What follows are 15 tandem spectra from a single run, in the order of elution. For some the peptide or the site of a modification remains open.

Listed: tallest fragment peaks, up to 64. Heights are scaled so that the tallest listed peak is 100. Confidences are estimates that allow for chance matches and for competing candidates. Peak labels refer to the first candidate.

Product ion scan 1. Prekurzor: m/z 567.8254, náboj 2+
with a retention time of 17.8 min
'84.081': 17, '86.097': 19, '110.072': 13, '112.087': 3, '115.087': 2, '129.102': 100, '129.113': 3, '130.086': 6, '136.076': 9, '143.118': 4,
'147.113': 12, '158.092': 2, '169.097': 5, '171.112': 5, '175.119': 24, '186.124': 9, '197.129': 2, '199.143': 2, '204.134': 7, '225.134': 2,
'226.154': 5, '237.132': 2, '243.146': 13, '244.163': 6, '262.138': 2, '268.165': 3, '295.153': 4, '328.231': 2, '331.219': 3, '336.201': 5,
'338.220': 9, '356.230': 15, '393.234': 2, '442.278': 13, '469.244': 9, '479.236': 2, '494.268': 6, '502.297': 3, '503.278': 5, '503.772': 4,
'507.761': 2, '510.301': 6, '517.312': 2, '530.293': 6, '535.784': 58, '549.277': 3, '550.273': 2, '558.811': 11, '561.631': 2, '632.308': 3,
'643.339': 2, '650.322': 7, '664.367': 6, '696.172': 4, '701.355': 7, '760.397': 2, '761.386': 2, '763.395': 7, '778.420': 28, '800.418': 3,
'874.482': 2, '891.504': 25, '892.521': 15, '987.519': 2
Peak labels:
ion	m/z
y1-H2O	129.102
y6	778.420
y7	891.504
L/I immonium	86.097
K-NH3 immonium	84.081
b4	356.230
b3	243.146
y1	147.113
precursor-NH3²⁺	558.811
b4-H2O	338.220
y9-NH3²⁺	530.293
b9²⁺	494.268
y5	664.367
y1-NH3	130.086
y8²⁺	510.301
R immonium	129.113
R-NH3 immonium	112.087
y6-NH3	761.386
b3-H2O	225.134
a4	328.231
b9	987.519
y7-NH3	874.482
y6-H2O	760.397
y2	262.138
y4	517.312
Matches: {"GGKINFRVDK picked at isotope +1": "99%"}
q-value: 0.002 | Source protein: Large ribosomal subunit protein uL1 (rplA, Q0RRT5) | Location: 157-166 | Residues the ladder does not order: R7-V8

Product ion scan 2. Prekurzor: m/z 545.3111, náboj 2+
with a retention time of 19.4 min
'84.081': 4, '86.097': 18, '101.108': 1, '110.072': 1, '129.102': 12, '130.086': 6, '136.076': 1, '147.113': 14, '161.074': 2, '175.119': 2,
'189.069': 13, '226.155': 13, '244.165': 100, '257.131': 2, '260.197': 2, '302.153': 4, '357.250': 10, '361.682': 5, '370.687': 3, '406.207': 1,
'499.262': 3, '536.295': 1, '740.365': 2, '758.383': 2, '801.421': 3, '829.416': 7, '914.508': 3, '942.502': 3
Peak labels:
ion	m/z
L/I immonium	86.097
y1	147.113
y1-H2O	129.102
b9	829.416
y1-NH3	130.086
K-NH3 immonium	84.081
a10	914.508
a9	801.421
b5	499.262
b10	942.502
b8-H2O²⁺	370.687
y2	260.197
b8-H2O	740.365
b8	758.383
K immonium	101.108
precursor-NH3²⁺	536.295
b9-H2O²⁺	406.207
Matches: {"RGGIDATSAIK picked at isotope +1": "85%"}
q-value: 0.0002 | Source protein: Uncharacterized protein (FRAAL1304, Q0RR57) | Location: 79-89 | Residues the ladder does not order: R1-D5, A6-S8

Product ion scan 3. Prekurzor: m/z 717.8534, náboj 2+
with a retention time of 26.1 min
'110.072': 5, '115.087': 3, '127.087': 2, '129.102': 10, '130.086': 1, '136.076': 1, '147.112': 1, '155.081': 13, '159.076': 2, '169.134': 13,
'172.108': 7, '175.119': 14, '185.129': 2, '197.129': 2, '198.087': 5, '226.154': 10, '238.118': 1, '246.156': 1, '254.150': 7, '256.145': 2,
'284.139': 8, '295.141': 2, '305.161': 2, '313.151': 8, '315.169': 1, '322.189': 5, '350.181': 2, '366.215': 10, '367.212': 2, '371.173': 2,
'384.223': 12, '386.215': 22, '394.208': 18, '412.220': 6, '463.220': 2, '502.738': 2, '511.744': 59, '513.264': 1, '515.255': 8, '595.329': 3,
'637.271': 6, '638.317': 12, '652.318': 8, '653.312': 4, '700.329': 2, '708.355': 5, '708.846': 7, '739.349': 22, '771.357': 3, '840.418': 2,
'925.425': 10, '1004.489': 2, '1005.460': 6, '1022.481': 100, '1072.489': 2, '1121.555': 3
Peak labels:
ion	m/z
y8	1022.481
y8²⁺	511.744
y3	386.215
y6	739.349
b5-H2O	394.208
y1	175.119
int. GP	155.081
int. PV-CO	169.134
y11²⁺	638.317
a5	384.223
y7	925.425
y5	652.318
y4	515.255
b4	313.151
int. PW	284.139
int. GPV	254.150
int. PWSHE	637.271
y8-NH3	1005.460
b5	412.220
H immonium	110.072
b3-H2O	198.087
y9	1121.555
int. PW-CO	256.145
y8-H2O²⁺	502.738
int. GP-CO	127.087
y7²⁺	463.220
b4-H2O	295.141
int. PWS	371.173
int. PV	197.129
b2	159.076
Matches: {"GTGPVPWSHEPNR picked at isotope +1": "99%"}
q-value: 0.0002 | Source protein: DUF3151 domain-containing protein (FRAAL6659, Q0RBA4) | Location: 94-106 | Residues the ladder does not order: G1-T2, G3-P4, P11-N12

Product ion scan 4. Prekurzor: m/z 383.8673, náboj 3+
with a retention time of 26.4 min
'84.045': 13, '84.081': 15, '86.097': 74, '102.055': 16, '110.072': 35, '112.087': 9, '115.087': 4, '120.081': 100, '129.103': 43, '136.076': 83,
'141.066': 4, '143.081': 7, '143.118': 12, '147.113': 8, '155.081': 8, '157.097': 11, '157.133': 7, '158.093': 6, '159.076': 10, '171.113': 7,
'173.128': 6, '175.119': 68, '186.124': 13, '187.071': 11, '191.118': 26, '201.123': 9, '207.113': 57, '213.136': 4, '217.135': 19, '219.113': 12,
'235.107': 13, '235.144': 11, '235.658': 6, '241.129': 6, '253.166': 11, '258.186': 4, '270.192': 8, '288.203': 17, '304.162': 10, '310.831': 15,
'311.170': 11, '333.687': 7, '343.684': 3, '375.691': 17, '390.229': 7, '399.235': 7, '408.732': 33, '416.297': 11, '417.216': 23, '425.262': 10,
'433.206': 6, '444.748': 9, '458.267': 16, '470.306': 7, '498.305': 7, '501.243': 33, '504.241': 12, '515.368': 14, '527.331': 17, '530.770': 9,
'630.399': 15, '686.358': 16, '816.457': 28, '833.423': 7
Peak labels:
ion	m/z
F immonium	120.081
y1	175.119
y4	501.243
a2	191.118
y7²⁺	417.216
y6	686.358
y8³⁺	310.831
K-NH3 immonium	84.081
b2	219.113
R-NH3 immonium	112.087
y7	833.423
y1-NH3	158.093
y6²⁺	343.684
Matches: {"FAPFGKPNDR picked at isotope +1": "98%"}
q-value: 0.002 | Source protein: non-specific serine/threonine protein kinase (FRAAL5081, Q0RFM1) | Location: 718-727 | Residues the ladder does not order: F1-A2, G5-K6, P7-D9

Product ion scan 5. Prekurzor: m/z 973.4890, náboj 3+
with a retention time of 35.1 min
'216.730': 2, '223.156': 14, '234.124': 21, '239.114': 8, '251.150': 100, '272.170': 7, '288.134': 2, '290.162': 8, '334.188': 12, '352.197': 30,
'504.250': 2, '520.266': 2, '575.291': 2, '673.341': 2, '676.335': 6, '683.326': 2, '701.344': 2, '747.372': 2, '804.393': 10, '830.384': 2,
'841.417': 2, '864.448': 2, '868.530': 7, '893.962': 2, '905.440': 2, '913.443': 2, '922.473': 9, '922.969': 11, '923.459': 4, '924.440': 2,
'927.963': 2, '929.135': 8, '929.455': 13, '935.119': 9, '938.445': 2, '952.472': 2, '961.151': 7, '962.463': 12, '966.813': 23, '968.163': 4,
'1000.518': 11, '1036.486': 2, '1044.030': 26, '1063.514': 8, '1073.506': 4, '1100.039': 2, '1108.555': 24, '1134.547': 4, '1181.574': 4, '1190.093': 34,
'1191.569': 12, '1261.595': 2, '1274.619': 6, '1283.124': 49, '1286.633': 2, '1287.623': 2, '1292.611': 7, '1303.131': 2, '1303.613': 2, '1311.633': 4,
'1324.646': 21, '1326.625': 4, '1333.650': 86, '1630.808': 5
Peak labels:
ion	m/z
b2	251.150
y29²⁺	1333.650
y28²⁺	1283.124
y27²⁺	1190.093
b3	352.197
y25²⁺	1044.030
y26²⁺	1108.555
precursor-H2O³⁺	966.813
y29-H2O²⁺	1324.646
a2	223.156
y12	962.463
b3-H2O	334.188
y24²⁺	1000.518
y22²⁺+i	922.969
y10	804.393
y22²⁺	922.473
y30³⁺	935.119
y13	1063.514
int. HT	239.114
y16	1292.611
y16-H2O	1274.619
y8	676.335
y20	1630.808
b9	1073.506
y14	1134.547
y27-NH3²⁺	1181.574
b4-H2O	520.266
y6	504.250
b5-H2O	683.326
y26-NH3²⁺	1100.039
y11	905.440
b5	701.344
y9	747.372
b6	830.384
b16²⁺	841.417
y21²⁺	893.962
a5	673.341
y7	575.291
int. TW	288.134
b11	1286.633
Matches: {"LHTWYESGVGRPAGIGTATGTGATAGAGGSR picked at isotope +2": "99%"}
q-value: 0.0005 | Source protein: nitric oxide dioxygenase (hmpA, Q0RFT4) | Location: 356-386 | Residues the ladder does not order: G8-V9, P12-I15, G26-R31

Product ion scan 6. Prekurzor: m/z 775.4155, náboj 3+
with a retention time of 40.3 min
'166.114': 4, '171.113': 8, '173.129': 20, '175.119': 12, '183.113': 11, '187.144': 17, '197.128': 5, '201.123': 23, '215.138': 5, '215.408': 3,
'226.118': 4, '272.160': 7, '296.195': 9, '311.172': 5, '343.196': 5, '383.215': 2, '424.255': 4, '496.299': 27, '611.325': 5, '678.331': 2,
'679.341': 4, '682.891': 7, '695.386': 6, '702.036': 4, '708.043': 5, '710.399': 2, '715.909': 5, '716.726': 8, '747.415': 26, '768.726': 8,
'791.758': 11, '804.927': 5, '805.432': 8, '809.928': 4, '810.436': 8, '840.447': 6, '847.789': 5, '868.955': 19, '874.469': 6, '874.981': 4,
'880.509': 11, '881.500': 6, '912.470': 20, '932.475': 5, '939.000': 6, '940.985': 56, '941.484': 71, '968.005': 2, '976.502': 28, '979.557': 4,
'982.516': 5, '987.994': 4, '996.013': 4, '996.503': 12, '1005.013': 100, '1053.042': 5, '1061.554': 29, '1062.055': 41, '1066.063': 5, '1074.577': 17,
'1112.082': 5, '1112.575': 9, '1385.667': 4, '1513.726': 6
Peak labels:
ion	m/z
y21²⁺	1005.013
y19²⁺+i	941.484
y19²⁺	940.985
y22²⁺+i	1062.055
y22²⁺	1061.554
y20²⁺	976.502
y4	496.299
y14²⁺	747.415
b2	201.123
a2	173.129
y18²⁺	912.470
y17²⁺	868.955
int. TI-CO	187.144
y21-NH3²⁺	996.503
y1	175.119
y8	880.509
b2-H2O	183.113
b3-H2O	296.195
y23²⁺+i	1112.575
y15²⁺+i	805.432
int. IG	171.113
y13²⁺	682.891
int. TIG	272.160
y16²⁺	840.447
y19-NH3²⁺	932.475
int. TI-H2O	197.128
int. TI	215.138
y22-NH3²⁺	1053.042
y5	611.325
y15²⁺	804.927
y22³⁺	708.043
int. TIGA	343.196
y23²⁺	1112.082
b5-H2O	424.255
y21-H2O²⁺	996.013
y3	383.215
y6	710.399
Matches: {"VTIGAGSGADEGRTAVGLVDLHAR picked at isotope +2": "99%"}
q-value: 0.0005 | Source protein: Acyl-CoA dehydrogenase (FRAAL3976, Q0RIP9) | Location: 626-649 | Residues the ladder does not order: G12-V16, G17-L18, H22-A23

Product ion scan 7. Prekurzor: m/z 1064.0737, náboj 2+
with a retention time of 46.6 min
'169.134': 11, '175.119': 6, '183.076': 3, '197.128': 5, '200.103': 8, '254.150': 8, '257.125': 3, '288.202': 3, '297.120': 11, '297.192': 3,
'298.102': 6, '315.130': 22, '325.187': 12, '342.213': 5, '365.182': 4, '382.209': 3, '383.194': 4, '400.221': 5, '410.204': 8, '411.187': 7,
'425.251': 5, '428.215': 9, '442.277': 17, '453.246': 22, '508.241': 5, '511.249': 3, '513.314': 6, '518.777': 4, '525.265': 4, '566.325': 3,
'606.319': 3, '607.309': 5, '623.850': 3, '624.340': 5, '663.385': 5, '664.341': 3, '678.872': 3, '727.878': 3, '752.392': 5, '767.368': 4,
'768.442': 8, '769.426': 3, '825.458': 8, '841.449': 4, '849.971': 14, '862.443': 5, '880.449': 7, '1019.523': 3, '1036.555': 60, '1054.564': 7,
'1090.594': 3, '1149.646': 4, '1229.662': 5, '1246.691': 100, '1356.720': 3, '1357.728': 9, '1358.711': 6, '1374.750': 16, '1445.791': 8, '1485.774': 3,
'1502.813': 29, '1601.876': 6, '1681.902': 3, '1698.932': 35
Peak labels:
ion	m/z
y13	1246.691
y11	1036.555
y18	1698.932
y16	1502.813
int. PVGAQ	453.246
b3	315.130
y4	442.277
y14	1374.750
y18²⁺	849.971
int. LPN	325.187
b3-H2O	297.120
int. PV-CO	169.134
y14-NH3	1357.728
b4	428.215
y9	825.458
int. PVG	254.150
b4-H2O	410.204
b2	200.103
y8	768.442
y15	1445.791
precursor-H2O²⁺	1054.564
b4-NH3	411.187
b9	880.449
y1	175.119
b3-NH3	298.102
y17	1601.876
b14	1358.711
y5	513.314
y4-NH3	425.251
a4	400.221
b9-H2O	862.443
b5-NH3	508.241
int. PV	197.128
b8	752.392
b6	624.340
y13-NH3	1229.662
b6-NH3	607.309
y12	1149.646
y11²⁺	518.777
y18-NH3²⁺	841.449
b5	525.265
int. LPNG	382.209
y11-NH3	1019.523
b2-NH3	183.076
y18-NH3	1681.902
y14-H2O²⁺	678.872
y2	288.202
int. GAQ	257.125
y13²⁺	623.850
b11	1090.594
y16-NH3	1485.774
y12-H2O²⁺	566.325
b6-H2O	606.319
Matches: {"QADLPVGAQPLPNGPGTAPGIR picked at isotope +1": "99%"}
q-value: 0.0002 | Source protein: CinA-like protein (FRAAL5732, Q0RDV2) | Location: 121-142 | Residues the ladder does not order: Q1-A2, P12-N13, P15-T17, P19-G20

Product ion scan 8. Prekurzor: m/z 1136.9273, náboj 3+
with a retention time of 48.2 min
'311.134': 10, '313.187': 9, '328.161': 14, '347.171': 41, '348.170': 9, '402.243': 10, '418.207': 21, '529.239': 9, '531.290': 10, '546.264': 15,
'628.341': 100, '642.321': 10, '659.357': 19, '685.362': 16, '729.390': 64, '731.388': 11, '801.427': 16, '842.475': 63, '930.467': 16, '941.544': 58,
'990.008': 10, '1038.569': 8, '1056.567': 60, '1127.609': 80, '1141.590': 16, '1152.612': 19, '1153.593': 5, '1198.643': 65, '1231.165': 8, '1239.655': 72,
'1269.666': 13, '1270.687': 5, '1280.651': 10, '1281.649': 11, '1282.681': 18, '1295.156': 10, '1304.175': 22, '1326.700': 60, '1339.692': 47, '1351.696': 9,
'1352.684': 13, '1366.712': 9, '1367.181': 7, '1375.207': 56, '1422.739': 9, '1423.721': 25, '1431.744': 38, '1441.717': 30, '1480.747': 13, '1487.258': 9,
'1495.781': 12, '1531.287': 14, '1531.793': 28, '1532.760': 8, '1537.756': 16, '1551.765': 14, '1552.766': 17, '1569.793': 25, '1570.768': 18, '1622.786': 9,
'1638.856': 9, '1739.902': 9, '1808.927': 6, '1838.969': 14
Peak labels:
ion	m/z
y5	628.341
y10	1127.609
y24²⁺	1239.655
y11	1198.643
y6	729.390
y7	842.475
y9	1056.567
y13	1326.700
y8	941.544
y27²⁺	1375.207
y26²⁺	1339.692
b3	347.171
y28²⁺	1431.744
y14	1441.717
y30²⁺+i	1531.793
y15	1569.793
y14-H2O	1423.721
y25²⁺	1304.175
b4	418.207
b6	659.357
b12	1282.681
y15-NH3	1552.766
b9	930.467
b8	801.427
y22²⁺	1141.590
b5	546.264
int. QAQ	328.161
y15-H2O	1551.765
b18	1838.969
y30²⁺	1531.287
y12	1269.666
y29²⁺	1495.781
b6-NH3	642.321
y3	402.243
y25-H2O²⁺	1295.156
y4	531.290
y29-NH3²⁺	1487.258
int. AQL	313.187
b5-NH3	529.239
y28-H2O²⁺	1422.739
y27-NH3²⁺	1366.712
b16	1638.856
b17	1739.902
y9-H2O	1038.569
Matches: {"FAQAQLAAEPVRPTSATVQDGAAADVLTPEQVR picked at isotope +1": "99%"}
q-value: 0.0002 | Source protein: Effector-associated domain-containing protein (FRAAL4151, Q0RI78) | Location: 123-155 | Residues the ladder does not order: F1-Q3, P10-V11, P13-A16, Q31-R33

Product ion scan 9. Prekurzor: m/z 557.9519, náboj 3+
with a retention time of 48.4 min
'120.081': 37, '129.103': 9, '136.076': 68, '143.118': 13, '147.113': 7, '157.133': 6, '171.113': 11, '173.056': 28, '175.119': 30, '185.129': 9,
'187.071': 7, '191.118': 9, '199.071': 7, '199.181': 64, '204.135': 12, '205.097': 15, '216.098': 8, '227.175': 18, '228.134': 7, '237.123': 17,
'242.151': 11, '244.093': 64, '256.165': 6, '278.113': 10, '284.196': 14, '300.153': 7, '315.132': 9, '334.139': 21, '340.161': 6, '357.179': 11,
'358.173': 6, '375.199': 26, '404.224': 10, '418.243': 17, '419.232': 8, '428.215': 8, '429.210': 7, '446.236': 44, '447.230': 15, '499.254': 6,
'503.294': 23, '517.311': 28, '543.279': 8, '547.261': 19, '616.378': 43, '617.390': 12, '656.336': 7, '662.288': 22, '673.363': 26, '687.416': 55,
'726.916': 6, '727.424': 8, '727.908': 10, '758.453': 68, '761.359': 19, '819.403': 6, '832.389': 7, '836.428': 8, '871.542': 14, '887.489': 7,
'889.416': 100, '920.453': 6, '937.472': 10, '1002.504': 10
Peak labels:
ion	m/z
Y immonium	136.076
y5	446.236
F immonium	120.081
y4	375.199
y7	673.363
b3	334.139
b2	205.097
b4	447.230
y2	204.135
int. LAG	242.151
y9	937.472
y1-H2O	129.103
y8	836.428
a4	419.232
y7-NH3	656.336
b4-H2O	429.210
y1	147.113
y4-NH3	358.173
y9-NH3	920.453
y8-NH3	819.403
Matches: {"FGEISTVTYNLAGNGK picked at isotope +1": "99%"}
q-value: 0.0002 | Source protein: Dihydrolipoyl dehydrogenase (lpdA, Q0RFF4) | Location: 365-380 | Residues the ladder does not order: F1-G2, S5-V7, N10-L11, G13-N14

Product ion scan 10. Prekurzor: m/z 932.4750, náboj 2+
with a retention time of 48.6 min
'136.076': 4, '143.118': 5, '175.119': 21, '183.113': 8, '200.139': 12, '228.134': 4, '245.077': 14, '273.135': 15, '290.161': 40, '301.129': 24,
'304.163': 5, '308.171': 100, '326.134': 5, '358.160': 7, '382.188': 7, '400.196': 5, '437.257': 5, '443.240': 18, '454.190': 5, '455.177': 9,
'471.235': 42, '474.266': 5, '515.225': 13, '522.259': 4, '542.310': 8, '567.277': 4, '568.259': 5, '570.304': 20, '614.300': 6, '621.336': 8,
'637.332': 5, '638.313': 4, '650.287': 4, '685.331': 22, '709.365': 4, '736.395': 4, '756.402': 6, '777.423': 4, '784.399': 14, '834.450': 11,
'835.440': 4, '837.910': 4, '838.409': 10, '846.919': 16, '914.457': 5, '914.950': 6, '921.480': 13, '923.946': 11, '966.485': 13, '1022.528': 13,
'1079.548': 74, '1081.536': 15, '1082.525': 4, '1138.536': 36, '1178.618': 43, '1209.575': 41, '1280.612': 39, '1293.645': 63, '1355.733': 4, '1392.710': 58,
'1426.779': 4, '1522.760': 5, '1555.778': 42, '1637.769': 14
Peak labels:
ion	m/z
b3	308.171
y11	1079.548
y13	1293.645
y14	1392.710
y12	1178.618
y15	1555.778
b4	471.235
b3-H2O	290.161
int. HY	301.129
b6	685.331
y1	175.119
b5	570.304
a4	443.240
y16²⁺	846.919
int. HY-CO	273.135
b7	784.399
y10	1022.528
int. HYVD	515.225
y9	921.480
y8	834.450
y16-NH3²⁺	838.409
a5	542.310
y5	621.336
a7	756.402
int. HYV	400.196
y4	474.266
y2	304.163
a2	143.118
y16-H2O²⁺	837.910
y7	777.423
Y immonium	136.076
Matches: {"GIHYVDVGTSGGVFGLER picked at isotope +1": "99%"}
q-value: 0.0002 | Source protein: 6-phosphogluconate dehydrogenase (gnd, Q0RQF3) | Location: 111-128 | Residues the ladder does not order: G1-I2, G12-V13, G15-L16

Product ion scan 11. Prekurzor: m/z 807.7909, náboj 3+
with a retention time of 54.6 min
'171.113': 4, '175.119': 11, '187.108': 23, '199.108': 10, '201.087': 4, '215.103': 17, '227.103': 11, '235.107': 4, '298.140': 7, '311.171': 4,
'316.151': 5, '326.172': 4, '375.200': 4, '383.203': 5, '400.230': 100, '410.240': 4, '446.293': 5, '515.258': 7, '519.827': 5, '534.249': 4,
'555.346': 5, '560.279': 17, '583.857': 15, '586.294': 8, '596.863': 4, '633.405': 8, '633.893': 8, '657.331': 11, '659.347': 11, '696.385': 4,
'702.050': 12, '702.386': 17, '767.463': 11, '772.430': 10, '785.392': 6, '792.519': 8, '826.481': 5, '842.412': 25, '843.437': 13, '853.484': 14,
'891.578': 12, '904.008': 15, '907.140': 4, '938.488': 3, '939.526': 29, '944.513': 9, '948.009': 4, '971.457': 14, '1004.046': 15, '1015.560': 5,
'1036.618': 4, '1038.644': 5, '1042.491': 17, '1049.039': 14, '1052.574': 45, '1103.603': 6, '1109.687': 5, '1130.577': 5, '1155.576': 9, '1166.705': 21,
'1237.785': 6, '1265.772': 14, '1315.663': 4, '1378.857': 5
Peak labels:
ion	m/z
y4	400.230
y9	842.412
b12	1166.705
y11	1042.491
b12²⁺	583.857
y10	971.457
b13	1265.772
b9	891.578
y7	657.331
y1	175.119
y12	1155.576
y6	586.294
y5	515.258
a13	1237.785
y8	785.392
b10²⁺	519.827
b9²⁺	446.293
b10	1038.644
b11²⁺	555.346
y4-NH3	383.203
b11	1109.687
b14	1378.857
int. PGGVV	410.240
int. PGGV	311.171
int. AE	201.087
Matches: {"LLRPGGVVVFAGVLAEGQAADPGAR picked at isotope +1": "99%"}
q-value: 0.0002 | Source protein: Methyltransferase (O-methyltransferase) (FRAAL6092, Q0RCV8) | Location: 153-177 | Residues the ladder does not order: L1-V9, P22-A24

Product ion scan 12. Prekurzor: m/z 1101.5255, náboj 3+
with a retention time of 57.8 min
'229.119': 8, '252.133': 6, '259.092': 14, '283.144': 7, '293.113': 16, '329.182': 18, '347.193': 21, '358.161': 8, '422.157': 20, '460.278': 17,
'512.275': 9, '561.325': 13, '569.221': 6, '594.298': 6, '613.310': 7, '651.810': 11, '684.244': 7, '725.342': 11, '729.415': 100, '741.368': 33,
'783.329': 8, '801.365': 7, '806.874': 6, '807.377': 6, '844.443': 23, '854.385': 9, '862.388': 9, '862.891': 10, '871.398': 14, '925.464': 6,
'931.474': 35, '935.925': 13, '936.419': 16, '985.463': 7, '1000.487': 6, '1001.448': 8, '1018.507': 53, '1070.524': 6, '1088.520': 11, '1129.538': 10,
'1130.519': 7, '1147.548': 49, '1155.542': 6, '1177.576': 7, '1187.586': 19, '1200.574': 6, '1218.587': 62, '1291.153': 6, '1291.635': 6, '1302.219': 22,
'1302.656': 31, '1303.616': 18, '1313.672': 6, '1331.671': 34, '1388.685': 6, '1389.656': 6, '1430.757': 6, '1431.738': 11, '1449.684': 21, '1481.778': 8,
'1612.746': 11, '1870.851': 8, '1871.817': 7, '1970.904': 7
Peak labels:
ion	m/z
y7	729.415
y12	1218.587
y10	1018.507
y11	1147.548
y9	931.474
y13	1331.671
b6	741.368
y8	844.443
b12	1449.684
y3	347.193
int. YEE	422.157
b10	1187.586
y3-H2O	329.182
y4	460.278
int. YE	293.113
int. EE	259.092
b14²⁺	871.398
y5	561.325
b15²⁺	935.925
b11²⁺	651.810
b9	1088.520
b13	1612.746
b12²⁺	725.342
y11-H2O	1129.538
b14-NH3²⁺	862.891
b14-H2O²⁺	862.388
int. PATIE	512.275
int. EV	229.119
int. EEV	358.161
b5	613.310
y11-NH3	1130.519
y12-H2O	1200.574
b13²⁺+i	807.377
y13-H2O	1313.672
b10²⁺	594.298
int. FYEE	569.221
b13²⁺	806.874
y10-H2O	1000.487
Matches: {"FSQLHQPSYVDFYEEVLAESSDPATIEAK picked at isotope +2": "99%"}
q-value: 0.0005 | Source protein: LarA-like N-terminal domain-containing protein (FRAAL3757, Q0RJB2) | Location: 411-439 | Residues the ladder does not order: F1-H5, P7-Y9, P23-A24, E27-K29

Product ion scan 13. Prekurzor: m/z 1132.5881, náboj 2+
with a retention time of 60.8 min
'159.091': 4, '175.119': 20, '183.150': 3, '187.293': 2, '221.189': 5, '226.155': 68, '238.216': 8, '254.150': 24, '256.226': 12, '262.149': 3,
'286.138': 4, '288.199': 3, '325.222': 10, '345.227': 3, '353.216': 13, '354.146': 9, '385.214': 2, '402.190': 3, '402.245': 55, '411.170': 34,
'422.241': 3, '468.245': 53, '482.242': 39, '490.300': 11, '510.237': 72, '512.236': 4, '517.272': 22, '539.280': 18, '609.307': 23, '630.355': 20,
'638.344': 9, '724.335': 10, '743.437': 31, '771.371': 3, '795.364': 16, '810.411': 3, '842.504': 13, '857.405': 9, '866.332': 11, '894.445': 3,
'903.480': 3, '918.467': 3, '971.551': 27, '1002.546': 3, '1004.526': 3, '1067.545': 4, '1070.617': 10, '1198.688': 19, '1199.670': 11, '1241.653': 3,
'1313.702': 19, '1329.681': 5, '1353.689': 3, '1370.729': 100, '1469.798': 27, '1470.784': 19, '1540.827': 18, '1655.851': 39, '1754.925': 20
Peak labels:
ion	m/z
y13	1370.729
b5	510.237
y4	402.245
int. PGVVD	468.245
a5	482.242
y16	1655.851
b4	411.170
y7	743.437
y14	1469.798
y9	971.551
int. PGV	254.150
b6	609.307
y5	517.272
y17	1754.925
y1	175.119
y6	630.355
y12	1313.702
y11	1198.688
y15	1540.827
int. PGVVDA	539.280
b8	795.364
y8	842.504
int. PGVV	353.216
y10	1070.617
b7	724.335
b3	354.146
int. VDA	286.138
y2	288.199
y20²⁺	1004.526
b9	894.445
y13-NH3	1353.689
y3	345.227
y4-NH3	385.214
Matches: {"C(pyrocam)LPGVVDAVGDQVEVLLDGGIR": "70%"}

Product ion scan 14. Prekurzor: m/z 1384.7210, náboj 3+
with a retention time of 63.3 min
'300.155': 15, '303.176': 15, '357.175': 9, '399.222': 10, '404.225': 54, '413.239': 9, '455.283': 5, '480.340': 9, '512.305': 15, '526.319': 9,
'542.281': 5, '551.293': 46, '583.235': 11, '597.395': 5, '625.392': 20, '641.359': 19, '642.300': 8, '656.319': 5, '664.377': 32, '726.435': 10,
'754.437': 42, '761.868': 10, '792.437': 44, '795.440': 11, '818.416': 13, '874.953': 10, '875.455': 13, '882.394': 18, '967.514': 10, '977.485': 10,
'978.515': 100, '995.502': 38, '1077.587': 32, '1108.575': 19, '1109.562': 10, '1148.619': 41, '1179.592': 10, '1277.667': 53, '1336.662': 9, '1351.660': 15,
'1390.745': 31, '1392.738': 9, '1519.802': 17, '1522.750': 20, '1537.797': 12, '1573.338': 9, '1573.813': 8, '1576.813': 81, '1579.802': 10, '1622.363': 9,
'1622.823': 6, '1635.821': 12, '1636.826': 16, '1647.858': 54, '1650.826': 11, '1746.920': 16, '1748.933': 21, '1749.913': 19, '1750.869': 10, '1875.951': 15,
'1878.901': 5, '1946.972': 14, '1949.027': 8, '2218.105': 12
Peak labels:
ion	m/z
y7	978.515
y13	1576.813
y3	404.225
y14	1647.858
y10	1277.667
y4	551.293
y6	792.437
b7	754.437
y9	1148.619
y8	1077.587
y5	664.377
y11	1390.745
b16	1748.933
b6	625.392
b14	1522.750
y12	1519.802
b15+i	1636.826
y15	1746.920
b5	512.305
int. EGI	300.155
y16	1875.951
y2	303.176
y17	1946.972
b15	1635.821
y20	2218.105
int. PGSPED	583.235
a7	726.435
y20²⁺	1109.562
int. IVEG	399.222
int. IEAV	413.239
b13	1336.662
int. LAGD	357.175
a6	597.395
b4	455.283
Matches: {"LIVEGIEPGSPEDWLILAGDVAEVAGEIEAVWQLFTQR picked at isotope +2": "99%"}
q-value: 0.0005 | Source protein: Metallo-phosphos-hydrolase (FRAAL2313, Q0RNC7) | Location: 25-62 | Residues the ladder does not order: L1-E4, P8-D13, L17-A18, G19-V21, Q37-R38

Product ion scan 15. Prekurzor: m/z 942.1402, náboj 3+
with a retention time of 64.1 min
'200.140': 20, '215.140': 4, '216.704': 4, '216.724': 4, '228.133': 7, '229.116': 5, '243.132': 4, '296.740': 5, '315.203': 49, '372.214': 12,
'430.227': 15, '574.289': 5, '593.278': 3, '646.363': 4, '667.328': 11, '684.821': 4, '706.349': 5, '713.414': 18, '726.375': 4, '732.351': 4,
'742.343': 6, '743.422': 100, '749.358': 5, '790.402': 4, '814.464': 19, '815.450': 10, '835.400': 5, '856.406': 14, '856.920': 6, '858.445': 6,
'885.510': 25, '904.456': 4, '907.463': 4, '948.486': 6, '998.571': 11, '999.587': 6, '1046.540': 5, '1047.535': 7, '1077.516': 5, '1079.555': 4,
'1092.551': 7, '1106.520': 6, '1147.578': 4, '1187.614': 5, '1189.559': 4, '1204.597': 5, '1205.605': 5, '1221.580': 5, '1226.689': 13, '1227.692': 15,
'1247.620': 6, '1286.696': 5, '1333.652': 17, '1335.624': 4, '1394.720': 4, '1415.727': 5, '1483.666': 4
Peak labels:
ion	m/z
b10	998.571
y8	948.486
y11	1247.620
y6	706.349
y9	1077.516
y7	835.400
y22²⁺	1205.605
y12	1394.720
y5	593.278
Matches: {"VGKEGVVTVEESNTFGLELELTEGMR picked at isotope +1": "80%", "VGKEGVVTVEESN(deam)TFGLELELTEGMR": "10%"}
The extra dalton could be deamidation or an isotope peak.

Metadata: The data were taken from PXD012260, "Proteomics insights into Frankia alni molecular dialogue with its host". In terms of species, the sample is from Frankia alni ACN14a. Proteomic profiling of the nitrogen-fixing actinobacterium Frankia alni ACN14a to define proteins involved in its molecular dialogue with its actinorhizal plant host. Sample conditions: strain: ACN14a. Digestion protease: trypsin. The mass spectrometer was Q Exactive.